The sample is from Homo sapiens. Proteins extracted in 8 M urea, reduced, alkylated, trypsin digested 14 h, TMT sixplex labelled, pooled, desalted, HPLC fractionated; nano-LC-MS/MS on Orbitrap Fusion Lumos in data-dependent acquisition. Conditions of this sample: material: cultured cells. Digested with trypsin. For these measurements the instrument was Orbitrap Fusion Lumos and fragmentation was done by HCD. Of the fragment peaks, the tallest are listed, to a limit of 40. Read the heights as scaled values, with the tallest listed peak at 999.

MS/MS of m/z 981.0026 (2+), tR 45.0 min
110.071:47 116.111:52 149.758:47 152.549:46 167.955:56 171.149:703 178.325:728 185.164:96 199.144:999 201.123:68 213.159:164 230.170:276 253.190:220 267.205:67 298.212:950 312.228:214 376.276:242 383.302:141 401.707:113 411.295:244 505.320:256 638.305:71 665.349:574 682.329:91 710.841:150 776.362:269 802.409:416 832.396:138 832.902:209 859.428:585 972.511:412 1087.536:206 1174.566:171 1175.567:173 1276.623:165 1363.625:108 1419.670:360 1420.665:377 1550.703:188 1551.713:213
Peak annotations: y1 = 376.28; y2 = 505.32; y3 = 665.35; y4 = 802.41; y5 = 859.43; y6 = 972.51; y7 = 1087.54; y8 = 1174.57; y9^2+ = 638.31; y11 = 1419.67; y12 = 1550.70; y13^2+ = 832.40; b2 = 199.14; b3 = 298.21; b4 = 411.30; a2 = 171.15; a4 = 383.30; internal VL-CO = 185.16; internal VL = 213.16; internal VVL = 312.23; imm(H) = 110.07; whole tag = 230.17; y13^2+ 13C = 832.90; y8 13C = 1175.57; y11 13C = 1420.67; y12 13C = 1551.71
Peptide: VVVLMGSTSDLGHC[Carbamidomethyl]EK[TMT6plex]
Confidence: very high
Modifications: carbamidomethylation on C14 and a TMT 6/10/11-plex tag on K16 | Cleavages seen: 13 of 15 | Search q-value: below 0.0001 | Organism: Homo sapiens | Residues the ladder does not order: G6-S7